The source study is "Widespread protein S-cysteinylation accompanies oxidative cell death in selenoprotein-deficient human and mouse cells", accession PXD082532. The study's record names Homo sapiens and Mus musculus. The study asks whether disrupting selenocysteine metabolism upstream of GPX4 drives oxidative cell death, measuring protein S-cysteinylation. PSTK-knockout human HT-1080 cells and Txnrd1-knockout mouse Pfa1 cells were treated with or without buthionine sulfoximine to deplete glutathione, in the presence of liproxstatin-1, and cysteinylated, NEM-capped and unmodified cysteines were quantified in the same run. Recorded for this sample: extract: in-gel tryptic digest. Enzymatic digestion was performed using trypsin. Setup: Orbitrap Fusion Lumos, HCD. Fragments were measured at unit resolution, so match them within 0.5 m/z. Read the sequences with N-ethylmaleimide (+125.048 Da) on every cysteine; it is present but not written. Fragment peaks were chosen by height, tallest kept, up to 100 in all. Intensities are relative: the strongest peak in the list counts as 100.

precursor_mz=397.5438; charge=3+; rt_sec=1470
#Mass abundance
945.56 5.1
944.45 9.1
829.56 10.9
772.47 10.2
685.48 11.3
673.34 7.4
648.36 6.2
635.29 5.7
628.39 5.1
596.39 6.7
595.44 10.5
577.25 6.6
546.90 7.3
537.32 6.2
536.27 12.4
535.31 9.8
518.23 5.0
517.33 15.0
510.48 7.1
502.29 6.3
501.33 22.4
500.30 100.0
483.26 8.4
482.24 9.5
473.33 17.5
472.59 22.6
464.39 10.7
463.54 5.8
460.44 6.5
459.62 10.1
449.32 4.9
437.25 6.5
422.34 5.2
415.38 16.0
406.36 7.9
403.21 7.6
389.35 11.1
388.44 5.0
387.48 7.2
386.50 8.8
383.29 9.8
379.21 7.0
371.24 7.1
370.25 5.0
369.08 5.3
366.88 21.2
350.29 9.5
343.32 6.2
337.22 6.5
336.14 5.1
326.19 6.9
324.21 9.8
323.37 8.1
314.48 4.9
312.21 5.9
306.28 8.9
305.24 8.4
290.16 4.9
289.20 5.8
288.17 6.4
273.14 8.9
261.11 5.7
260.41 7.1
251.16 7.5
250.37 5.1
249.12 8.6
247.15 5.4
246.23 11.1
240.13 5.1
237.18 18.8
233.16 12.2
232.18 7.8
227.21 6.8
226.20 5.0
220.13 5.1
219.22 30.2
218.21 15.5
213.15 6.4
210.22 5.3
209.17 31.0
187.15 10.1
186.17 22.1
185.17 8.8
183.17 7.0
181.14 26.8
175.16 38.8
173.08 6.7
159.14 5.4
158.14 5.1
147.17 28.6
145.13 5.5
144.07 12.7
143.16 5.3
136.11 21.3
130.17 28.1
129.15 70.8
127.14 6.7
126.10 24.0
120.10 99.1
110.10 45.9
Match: (+42.01)-ETGEHLVHVK
Estimated confidence: 85%
Modifications: acetylation on the N-terminus
Chemical formula: C52H83N15O17
Precursor error: +0.4 ppm
Bonds covered: 8 of 9
Neutral mass: 1189.610 Da
Ion assignments:
110.10	imm. H
129.15	y1-H2O
144.07	a1
147.17	y1
246.23	y2
273.14	b2
366.88	y6²⁺
383.29	y3
459.62	y8²⁺
464.39	b8-H2O²⁺ or y4-H2O
473.33	b8²⁺
482.24	y4
510.48	y9²⁺
595.44	y5